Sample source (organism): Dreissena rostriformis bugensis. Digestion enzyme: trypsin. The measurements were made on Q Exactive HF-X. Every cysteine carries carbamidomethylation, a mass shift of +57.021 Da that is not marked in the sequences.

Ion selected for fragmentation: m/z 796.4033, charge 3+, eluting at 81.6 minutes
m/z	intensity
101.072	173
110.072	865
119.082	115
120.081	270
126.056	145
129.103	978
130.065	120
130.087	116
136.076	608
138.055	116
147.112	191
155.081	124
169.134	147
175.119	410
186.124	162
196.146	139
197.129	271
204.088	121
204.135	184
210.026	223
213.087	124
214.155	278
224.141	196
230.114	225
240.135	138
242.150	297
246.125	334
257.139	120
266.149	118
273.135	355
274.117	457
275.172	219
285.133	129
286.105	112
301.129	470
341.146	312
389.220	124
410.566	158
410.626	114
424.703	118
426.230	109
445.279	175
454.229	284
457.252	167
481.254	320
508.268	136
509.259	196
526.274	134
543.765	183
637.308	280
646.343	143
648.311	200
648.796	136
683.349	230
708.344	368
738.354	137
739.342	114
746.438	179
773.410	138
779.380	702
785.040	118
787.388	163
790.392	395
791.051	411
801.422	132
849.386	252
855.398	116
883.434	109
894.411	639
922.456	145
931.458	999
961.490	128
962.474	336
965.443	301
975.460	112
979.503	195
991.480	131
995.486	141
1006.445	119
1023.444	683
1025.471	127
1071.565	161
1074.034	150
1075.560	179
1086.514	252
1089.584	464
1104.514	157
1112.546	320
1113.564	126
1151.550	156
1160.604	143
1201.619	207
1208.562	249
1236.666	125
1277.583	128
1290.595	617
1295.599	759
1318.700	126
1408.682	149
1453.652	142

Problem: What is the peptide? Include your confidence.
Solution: QLFHPDQLISGKEDAANNYAR (high)

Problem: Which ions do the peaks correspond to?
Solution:
101.072 → a1
110.072 → H immonium
120.081 → F immonium
136.076 → Y immonium
175.119 → y1
186.124 → internal GK
213.087 → internal PD
214.155 → a2
224.141 → b2-H2O
242.150 → b2
257.139 → internal FH-CO
285.133 → internal FH
341.146 → internal PDQ
389.220 → b3
424.703 → b7-H2O 2+
454.229 → internal PDQL
481.254 → b8-H2O 2+
508.268 → b4-H2O
509.259 → b4-NH3
526.274 → b4
637.308 → y5
648.311 → y12 2+
708.344 → y6
738.354 → b6
779.380 → y7
790.392 → prec-H2O 3+
849.386 → b7-NH3
894.411 → y8
922.456 → y17-H2O 2+
931.458 → y17 2+
961.490 → b8-H2O
962.474 → b8-NH3
979.503 → b8
991.480 → y18-NH3 2+
1023.444 → y9
1075.560 → b9-NH3
1151.550 → y10
1208.562 → y11
1277.583 → y12-H2O
1295.599 → y12
1408.682 → y13